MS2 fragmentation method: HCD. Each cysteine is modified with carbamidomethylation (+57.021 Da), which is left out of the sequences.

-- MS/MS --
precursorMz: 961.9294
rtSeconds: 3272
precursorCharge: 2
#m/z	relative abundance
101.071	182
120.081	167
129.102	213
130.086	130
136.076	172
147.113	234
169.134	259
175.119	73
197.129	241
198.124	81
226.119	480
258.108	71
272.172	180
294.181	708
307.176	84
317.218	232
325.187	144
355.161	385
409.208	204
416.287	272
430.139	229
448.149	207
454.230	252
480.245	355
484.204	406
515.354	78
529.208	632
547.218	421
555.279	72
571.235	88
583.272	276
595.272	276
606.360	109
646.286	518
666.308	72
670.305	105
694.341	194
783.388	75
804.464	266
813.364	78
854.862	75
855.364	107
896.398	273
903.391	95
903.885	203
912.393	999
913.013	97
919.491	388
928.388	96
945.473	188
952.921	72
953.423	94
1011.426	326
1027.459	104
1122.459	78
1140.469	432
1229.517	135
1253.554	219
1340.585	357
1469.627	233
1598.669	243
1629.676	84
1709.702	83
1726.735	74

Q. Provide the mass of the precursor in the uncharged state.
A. Result 1921.844 Da; calc: (m/z − 1.00728) × 2.

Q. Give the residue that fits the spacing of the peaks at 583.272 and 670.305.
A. The gap comes to 87.033. The residue that fits is serine (S), residue mass 87.032.

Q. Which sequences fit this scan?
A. VPQEESLEDSDVDADFK
Est. probability: 0.99
Alternative assignments: n/a

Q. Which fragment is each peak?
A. y16++ at 912.393; y2+ at 294.181; internal-PQ at 226.119; y10+ at 1140.469; internal-PQEE at 484.204; internal-PQE at 355.161; y12+ at 1340.585; y4+ at 480.245; y9+ at 1011.426; y5+ at 595.272; b5+ at 583.272; y8+ at 896.398; a2+ at 169.134; b4+ at 454.230; y14+ at 1598.669; b2+ at 197.129; y1+ at 147.113; y13+ at 1469.627; y11+ at 1253.554; y1-H2O+ at 129.102; y3+ at 409.208; y16-NH3++ at 903.885; y6+ at 694.341; imm Q at 101.071; imm F at 120.081; b3+ at 325.187; b11+ at 1229.517; y1-NH3+ at 130.086; y15-H2O++ 13C at 855.364; b6+ at 670.305; b9+ at 1027.459; y16-H2O++ at 903.391; prec-NH3++ at 953.423; internal-PQEES at 571.235; b3-H2O+ at 307.176; b15+ at 1629.676; y15-NH3+ at 1709.702; internal-PQ-CO at 198.124; y10-H2O+ at 1122.459; y15-H2O++ at 854.862; b7+ at 783.388; y15+ at 1726.735; a5+ at 555.279; prec-H2O++ at 952.921; internal-QE at 258.108

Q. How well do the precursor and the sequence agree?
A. m/z (calc) = 961.9287; error = +0.7 ppm.

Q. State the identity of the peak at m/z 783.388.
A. Assignment for m/z 783.388: b7+, i.e. the first 7 residues (VPQEESL), charge 1+.

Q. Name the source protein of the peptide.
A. Importin subunit alpha-4 (KPNA3, O00505), residues 51 to 67.